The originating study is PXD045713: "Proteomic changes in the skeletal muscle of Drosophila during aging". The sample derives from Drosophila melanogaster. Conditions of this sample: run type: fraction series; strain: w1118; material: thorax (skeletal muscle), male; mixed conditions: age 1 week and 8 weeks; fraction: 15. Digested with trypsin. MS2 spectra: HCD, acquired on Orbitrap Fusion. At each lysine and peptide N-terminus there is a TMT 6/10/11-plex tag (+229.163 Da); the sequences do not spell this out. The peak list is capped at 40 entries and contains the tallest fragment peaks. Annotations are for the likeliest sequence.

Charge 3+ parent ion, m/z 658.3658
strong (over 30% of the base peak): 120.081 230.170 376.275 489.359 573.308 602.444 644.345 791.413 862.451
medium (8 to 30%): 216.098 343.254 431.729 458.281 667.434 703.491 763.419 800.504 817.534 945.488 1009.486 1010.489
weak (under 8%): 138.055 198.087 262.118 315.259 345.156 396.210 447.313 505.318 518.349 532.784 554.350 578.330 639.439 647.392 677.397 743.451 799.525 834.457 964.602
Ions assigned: {"y(1)": 376.275, "y(2)": 489.359, "y(3)": 602.444, "y(4)": 703.491, "y(5)": 817.534, "y(6)": 964.602, "b(1)": 343.254, "b(2)": 458.281, "b(3)": 573.308, "b(4)": 644.345, "b(5)": 791.413, "b(6)": 862.451, "b(7)": 1009.486, "y(5)-18": 799.525, "y(5)-17": 800.504, "b(7)-64": 945.488, "a(1)": 315.259, "a(5)": 763.419, "a(6)": 834.457, "int. NT-18": 198.087, "int. NT": 216.098, "int. FN": 262.118, "immonium F": 120.081, "cleaved tag": 230.170, "b(7) M+1": 1010.489}
Shortlist:
1. IDDAFAM[Oxidation]FNTLLK | 99%
Calculated monoisotopic mass: 1972.0745 Da; Matched intensity: 88%; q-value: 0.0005